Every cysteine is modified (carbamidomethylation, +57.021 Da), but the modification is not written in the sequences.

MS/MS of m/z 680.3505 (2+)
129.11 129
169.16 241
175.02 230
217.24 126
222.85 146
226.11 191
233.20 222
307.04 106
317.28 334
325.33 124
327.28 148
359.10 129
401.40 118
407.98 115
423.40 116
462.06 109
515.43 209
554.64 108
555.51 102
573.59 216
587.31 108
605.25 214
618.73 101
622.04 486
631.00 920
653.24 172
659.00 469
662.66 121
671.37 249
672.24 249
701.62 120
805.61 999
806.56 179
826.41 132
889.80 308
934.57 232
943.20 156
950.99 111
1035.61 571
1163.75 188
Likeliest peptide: VPQTEPYLDAAR
How sure: 0.99
Chemical formula: C60H94N16O20; Bond coverage: 7 of 11; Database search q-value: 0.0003; Organism: Methylorubrum extorquens; Stretches of unproven order: P6-D9
Annotation: 169.16 -> a2, 175.02 -> y1, 317.28 -> y3, 325.33 -> b3, 573.59 -> y10-H2O^2, 622.04 -> y11-H2O^2, 631.00 -> y11^2, 671.37 -> prec-H2O^2, 672.24 -> prec-NH3^2, 805.61 -> y7, 806.56 -> y7 13C, 934.57 -> y8, 1035.61 -> y9, 1163.75 -> y10

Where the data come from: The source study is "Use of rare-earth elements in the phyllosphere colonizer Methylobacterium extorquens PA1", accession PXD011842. Source species: Methylorubrum extorquens PA1. The sample: strain: PA1; material: bacterial cells. The peptides come from proteins digested with trypsin. Spectra from Orbitrap Fusion, fragmentation method HCD. MS2 resolution: low (0.5 m/z tolerance).